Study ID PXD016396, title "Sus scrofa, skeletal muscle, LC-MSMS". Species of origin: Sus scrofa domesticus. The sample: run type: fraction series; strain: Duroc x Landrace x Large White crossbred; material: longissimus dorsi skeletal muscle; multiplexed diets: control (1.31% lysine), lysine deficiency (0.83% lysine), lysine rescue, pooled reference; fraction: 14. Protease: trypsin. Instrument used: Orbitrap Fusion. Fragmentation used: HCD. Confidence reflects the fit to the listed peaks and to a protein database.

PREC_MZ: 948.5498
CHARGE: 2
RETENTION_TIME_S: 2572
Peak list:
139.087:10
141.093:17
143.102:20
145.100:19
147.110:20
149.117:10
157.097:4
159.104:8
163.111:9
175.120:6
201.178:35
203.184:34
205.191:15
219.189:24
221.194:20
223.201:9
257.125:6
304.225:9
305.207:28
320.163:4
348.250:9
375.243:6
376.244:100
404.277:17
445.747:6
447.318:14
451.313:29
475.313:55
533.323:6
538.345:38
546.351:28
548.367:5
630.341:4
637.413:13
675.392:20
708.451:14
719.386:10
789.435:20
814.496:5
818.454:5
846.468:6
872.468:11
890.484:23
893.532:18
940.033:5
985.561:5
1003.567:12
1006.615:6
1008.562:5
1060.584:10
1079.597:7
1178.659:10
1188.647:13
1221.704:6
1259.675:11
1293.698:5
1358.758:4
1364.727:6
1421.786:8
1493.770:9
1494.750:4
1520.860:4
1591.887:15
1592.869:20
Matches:
  (+304.21)-AVAENTLGQAVSK(+304.21) (confident, 99%)
Mods: an iTRAQ 8-plex tag on the N-terminus and an iTRAQ 8-plex tag on K13; Matched intensity: 51%; Cleavages seen: 12 of 12; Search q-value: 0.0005; Observed mass: 1895.085 Da; Order taken from the database: none
Labelled peaks:
a1+	348.250
b1+	376.244
a2+	447.318
y1+	451.313
b2+	475.313
y2+	538.345
b3+	546.351
y3+	637.413
b4+	675.392
y4+	708.451
b5+	789.435
b6-H2O+	872.468
b6+	890.484
y6+	893.532
prec-NH3++	940.033
b7-H2O+	985.561
b7+	1003.567
y7+	1006.615
b8+	1060.584
b9+	1188.647
y9+	1221.704
b10+	1259.675
b11+	1358.758
y11+	1421.786
y12+	1520.860